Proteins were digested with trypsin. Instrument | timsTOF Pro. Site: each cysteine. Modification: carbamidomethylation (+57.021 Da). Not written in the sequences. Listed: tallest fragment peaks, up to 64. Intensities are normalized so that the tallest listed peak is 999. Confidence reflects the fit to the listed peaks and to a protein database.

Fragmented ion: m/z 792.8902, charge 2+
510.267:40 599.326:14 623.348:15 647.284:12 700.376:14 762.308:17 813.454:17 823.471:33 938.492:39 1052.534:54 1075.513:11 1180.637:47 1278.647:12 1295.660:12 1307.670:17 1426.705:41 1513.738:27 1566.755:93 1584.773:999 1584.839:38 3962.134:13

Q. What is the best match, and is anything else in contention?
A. AAM[Oxidation]DKNDSLITAYR (near certain)

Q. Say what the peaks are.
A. 510.267 (y(4)), 623.348 (y(5)), 647.284 (b(6)), 762.308 (b(7)), 823.471 (y(7)), 938.492 (y(8)), 1052.534 (y(9)), 1075.513 (b(10)), 1180.637 (y(10)), 1278.647 (y(11)-NH3), 1295.660 (y(11)), 1513.738 (y(13)), 1584.773 (parent)

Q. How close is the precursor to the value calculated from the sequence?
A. Expected m/z 792.8880; deviation +2.8 ppm.

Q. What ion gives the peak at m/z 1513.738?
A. m/z 1513.738 is identified as y(13), representing the last 13 residues (AMDKNDSLITAYR), charge 1+.

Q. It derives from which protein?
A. Pyruvate dehydrogenase E1 component subunit alpha (EDS130_LOCUS32181, A0A814B4C4, Adineta ricciae), residues 119 to 132 (shared; other genes: 8).